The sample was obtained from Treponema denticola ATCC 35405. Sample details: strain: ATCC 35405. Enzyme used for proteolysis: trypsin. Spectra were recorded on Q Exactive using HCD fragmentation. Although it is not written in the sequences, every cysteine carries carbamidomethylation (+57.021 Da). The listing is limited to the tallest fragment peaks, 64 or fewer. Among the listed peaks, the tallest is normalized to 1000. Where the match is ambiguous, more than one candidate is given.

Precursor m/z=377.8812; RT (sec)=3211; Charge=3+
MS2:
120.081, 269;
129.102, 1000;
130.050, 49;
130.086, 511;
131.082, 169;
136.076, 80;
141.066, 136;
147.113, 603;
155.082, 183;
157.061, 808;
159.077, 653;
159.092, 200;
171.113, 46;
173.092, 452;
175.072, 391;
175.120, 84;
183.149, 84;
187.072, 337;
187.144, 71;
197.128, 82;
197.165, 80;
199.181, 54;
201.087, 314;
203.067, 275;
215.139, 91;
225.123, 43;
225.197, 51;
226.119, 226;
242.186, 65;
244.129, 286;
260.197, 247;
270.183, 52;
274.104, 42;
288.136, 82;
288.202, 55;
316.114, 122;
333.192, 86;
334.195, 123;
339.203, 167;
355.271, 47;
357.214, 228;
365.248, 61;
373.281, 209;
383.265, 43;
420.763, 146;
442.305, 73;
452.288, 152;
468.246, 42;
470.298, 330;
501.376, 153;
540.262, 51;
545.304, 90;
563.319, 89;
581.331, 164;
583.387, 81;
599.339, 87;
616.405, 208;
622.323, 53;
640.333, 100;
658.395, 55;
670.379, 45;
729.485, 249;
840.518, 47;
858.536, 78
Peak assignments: 129.102 is y1-H2O; 130.086 is y1-NH3; 147.113 is y1; 175.072 is a2; 187.144 is y3²⁺; 203.067 is b2; 242.186 is y2-H2O; 260.197 is y2; 274.104 is b3; 316.114 is int(DAE); 355.271 is y3-H2O; 357.214 is int(LDK); 365.248 is y6²⁺; 373.281 is y3; 420.763 is y7-H2O²⁺; 470.298 is int(LDKL); 501.376 is y4; 616.405 is y5; 729.485 is y6; 840.518 is y7-H2O; 858.536 is y7
Top hit: SDAELDKLLK (prob. 99%)
PTMs: none
Molecular formula: C49H86N12O18
Backbone bonds with an ion: 8 of 9
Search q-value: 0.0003
From protein: peptidylprolyl isomerase (TDE_1658, Q73M52)
Neutral mass: 1130.622 Da
Stretches of unproven order: S1-D2